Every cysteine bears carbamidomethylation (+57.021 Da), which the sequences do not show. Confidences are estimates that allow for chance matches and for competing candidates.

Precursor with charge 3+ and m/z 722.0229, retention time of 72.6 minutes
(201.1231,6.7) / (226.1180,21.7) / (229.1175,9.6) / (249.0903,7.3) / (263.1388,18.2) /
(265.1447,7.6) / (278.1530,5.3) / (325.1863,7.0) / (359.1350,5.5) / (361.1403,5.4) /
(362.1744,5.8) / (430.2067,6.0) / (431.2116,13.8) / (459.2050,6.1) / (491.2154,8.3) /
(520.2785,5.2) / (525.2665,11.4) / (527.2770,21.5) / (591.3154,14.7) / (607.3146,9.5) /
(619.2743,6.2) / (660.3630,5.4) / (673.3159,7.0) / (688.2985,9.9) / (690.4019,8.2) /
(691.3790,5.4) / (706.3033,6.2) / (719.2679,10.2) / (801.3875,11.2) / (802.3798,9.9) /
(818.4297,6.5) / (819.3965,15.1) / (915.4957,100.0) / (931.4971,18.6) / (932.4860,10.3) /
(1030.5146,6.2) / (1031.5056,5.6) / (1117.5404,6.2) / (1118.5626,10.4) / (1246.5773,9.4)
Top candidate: TM[Oxidation]LEQSLVESDPQVAEIMK
Posterior probability: 99%
PTMs: oxidation on M2
Formula: C91H154N22O34S2
Theoretical neutral mass: 2163.0439 Da
Share of listed intensity explained: 60%
From protein: Serine hydroxymethyltransferase (SMACR_03713, A0A8S9A4H1)
Protein's organism: Sordaria macrospora
Measured neutral mass: 2163.047 Da
Order taken from the database: T1-M2, Q13-V14, E16-I17, M18-K19
Marked peaks:
- 201.1231: internal SL
- 226.1180: internal PQ
- 229.1175: internal VE
- 249.0903: b2
- 278.1530: y2
- 325.1863: internal PQV
- 362.1744: b3
- 491.2154: b4
- 520.2785: y4
- 525.2665: internal PQVAE
- 591.3154: y5
- 619.2743: b5
- 688.2985: b6-H2O
- 706.3033: b6
- 801.3875: b7-H2O
- 818.4297: y7
- 819.3965: b7
- 915.4957: y8
- 1030.5146: y9
- 1117.5404: y10
- 1246.5773: y11

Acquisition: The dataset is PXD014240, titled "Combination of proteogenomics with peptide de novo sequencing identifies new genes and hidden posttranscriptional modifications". The origin of the sample is Sordaria macrospora. Sample details: strain: R19027 (wild type); genotype: wild type; genome: PRJNA391581; material: mycelium; time: 7 days; medium: BMM liquid medium; method: trypsin digestion, pH 8. The proteins were cleaved with trypsin.